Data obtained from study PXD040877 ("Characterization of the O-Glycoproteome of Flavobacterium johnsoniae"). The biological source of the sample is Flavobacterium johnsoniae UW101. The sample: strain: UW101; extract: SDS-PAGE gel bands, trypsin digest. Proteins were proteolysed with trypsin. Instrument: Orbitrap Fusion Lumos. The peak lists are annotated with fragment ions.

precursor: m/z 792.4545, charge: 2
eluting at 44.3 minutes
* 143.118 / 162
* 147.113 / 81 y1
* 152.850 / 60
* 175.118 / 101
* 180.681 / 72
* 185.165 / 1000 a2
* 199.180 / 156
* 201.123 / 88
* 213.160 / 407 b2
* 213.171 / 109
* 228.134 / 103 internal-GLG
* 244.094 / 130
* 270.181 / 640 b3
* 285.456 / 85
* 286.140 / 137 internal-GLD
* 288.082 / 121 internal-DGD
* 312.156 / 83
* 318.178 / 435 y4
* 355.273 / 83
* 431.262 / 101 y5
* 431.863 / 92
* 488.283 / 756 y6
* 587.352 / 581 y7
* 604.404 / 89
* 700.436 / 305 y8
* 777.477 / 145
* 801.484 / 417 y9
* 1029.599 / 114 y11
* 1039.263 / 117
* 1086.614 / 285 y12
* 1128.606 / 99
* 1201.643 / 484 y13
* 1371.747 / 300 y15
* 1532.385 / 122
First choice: IVGLDGDLTIVGLGGGK (99%)
Modified residues: none; Theoretical neutral mass: 1582.8930 Da; Bonds covered: 12 of 16; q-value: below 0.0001; Protein match: alcohol dehydrogenase (Fjoh_4167, A5FC99); Protein's organism: Flavobacterium johnsoniae; Measured neutral mass: 1582.894 Da